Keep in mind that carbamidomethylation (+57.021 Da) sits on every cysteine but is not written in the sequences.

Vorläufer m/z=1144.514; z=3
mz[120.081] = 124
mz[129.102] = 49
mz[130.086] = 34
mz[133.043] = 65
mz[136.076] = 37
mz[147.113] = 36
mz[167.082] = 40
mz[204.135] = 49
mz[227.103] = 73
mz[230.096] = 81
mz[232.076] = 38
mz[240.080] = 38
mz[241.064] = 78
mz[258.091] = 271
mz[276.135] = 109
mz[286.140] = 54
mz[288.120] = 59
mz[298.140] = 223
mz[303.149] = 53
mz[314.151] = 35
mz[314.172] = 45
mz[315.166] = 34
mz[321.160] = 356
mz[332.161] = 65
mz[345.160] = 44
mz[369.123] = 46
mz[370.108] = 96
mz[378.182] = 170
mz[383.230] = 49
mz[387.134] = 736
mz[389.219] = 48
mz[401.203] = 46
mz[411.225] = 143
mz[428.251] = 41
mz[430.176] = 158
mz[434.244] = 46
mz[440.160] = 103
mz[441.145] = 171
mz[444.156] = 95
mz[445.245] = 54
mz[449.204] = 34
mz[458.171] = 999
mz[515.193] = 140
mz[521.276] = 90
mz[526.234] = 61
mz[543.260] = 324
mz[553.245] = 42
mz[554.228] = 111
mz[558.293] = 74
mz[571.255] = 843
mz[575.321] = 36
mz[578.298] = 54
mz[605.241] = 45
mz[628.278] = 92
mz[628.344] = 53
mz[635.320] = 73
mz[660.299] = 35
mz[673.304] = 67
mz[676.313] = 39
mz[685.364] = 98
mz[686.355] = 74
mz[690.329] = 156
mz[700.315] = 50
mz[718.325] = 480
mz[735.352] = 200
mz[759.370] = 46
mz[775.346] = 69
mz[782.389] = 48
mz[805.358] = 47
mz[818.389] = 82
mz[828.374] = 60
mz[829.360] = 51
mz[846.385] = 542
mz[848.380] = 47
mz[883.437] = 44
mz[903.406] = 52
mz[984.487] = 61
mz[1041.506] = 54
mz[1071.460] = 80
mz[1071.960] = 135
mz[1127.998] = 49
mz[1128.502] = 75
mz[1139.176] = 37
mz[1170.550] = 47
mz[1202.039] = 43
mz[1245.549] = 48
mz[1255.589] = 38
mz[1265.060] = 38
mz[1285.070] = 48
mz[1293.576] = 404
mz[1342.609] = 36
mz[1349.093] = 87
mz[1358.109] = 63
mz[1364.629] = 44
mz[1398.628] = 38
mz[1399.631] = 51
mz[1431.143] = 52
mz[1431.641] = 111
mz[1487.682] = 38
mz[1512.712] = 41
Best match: CPEAIFQPSFLGIESSGIHETTFNSIM[+15.9949]KCD
Conf.: 90%
Modified residues: oxidation on M27; Elemental formula: C149H227N37O50S3; Share of listed intensity explained: 58%; Cleavages seen: 6 of 29; Neutral mass: 3430.520 Da; Residues the ladder does not order: C1-P2, P8-D30
Ions assigned:
| m/z | ion |
|---|---|
| 120.081 | imm F |
| 133.043 | a1 |
| 227.103 | PE internal |
| 230.096 | a2 |
| 240.080 | b2-H2O |
| 258.091 | b2 |
| 276.135 | FQ internal |
| 298.140 | PEA internal |
| 314.151 | PSF-H2O internal |
| 314.172 | EAI internal |
| 315.166 | NSI internal |
| 332.161 | PSF internal |
| 369.123 | b3-H2O |
| 387.134 | b3 |
| 389.219 | IFQ internal |
| 411.225 | PEAI internal |
| 430.176 | a4 |
| 440.160 | b4-H2O |
| 445.245 | PSFL internal |
| 458.171 | b4 |
| 543.260 | a5 |
| 553.245 | b5-H2O |
| 558.293 | PEAIF internal |
| 571.255 | b5 |
| 686.355 | PEAIFQ internal |
| 690.329 | a6 |
| 700.315 | b6-H2O |
| 718.325 | b6 |
| 818.389 | a7 |
| 828.374 | b7-H2O |
| 829.360 | b7-NH3 |
| 846.385 | b7 |
| 1285.070 | y23-NH3(2+) |
| 1431.143 | y25(2+) |
| 1431.641 | y25(2+) iso1 |

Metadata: Sample source (organism): Homo sapiens. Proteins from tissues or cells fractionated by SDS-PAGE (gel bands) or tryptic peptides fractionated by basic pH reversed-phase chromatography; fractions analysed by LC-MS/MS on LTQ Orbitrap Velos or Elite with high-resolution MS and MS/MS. Recorded for this sample: clinical group: histologically normal; time: adult; material: CD4+ T cells; extract: SDS-PAGE gel protein fractionation; method: gel fractionation, LTQ Orbitrap Velos; fraction: 24. Fragmentation used: HCD.